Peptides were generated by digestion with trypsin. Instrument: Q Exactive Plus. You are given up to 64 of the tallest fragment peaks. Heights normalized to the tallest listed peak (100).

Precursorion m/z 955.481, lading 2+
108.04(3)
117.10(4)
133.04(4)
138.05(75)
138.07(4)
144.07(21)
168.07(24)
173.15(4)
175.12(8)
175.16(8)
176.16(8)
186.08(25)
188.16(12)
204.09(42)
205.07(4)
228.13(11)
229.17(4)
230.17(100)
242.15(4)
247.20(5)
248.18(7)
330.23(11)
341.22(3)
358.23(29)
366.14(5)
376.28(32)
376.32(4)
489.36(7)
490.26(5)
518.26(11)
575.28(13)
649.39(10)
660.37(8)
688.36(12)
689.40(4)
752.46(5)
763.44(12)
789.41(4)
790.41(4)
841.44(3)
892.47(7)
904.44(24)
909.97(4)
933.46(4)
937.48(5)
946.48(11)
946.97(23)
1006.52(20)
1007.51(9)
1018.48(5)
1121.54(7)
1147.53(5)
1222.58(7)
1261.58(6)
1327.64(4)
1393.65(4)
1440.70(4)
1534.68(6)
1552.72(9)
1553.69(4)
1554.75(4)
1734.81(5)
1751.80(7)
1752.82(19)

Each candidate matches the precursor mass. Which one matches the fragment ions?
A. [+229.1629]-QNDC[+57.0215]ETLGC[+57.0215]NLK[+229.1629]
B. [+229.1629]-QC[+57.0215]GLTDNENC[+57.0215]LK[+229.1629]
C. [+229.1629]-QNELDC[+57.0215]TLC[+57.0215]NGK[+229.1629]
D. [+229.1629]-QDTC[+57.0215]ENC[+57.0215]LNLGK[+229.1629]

Option B. Matched b and y ions per candidate: 7 for A, 19 for B, 4 for C and 4 for D.

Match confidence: secure
Interpreted peaks: 376.28 is y1 | 489.36 is y2 | 649.39 is y3 | 763.44 is y4 | 892.47 is y5 | 1006.52 is y6 | 1121.54 is y7 | 1222.58 is y8 | 1552.72 is y11 | 358.23 is b1 | 518.26 is b2 | 575.28 is b3 | 688.36 is b4 | 789.41 is b5 | 904.44 is b6 | 1018.48 is b7 | 1147.53 is b8 | 1261.58 is b9 | 1534.68 is b11 | 330.23 is a1 | 490.26 is a2 | 660.37 is a4 | 946.48 is precursor-H2O++ | 946.97 is precursor-NH3++ | 133.04 is imm. C(cam) | 230.17 is tag ion | 790.41 is b5 isotope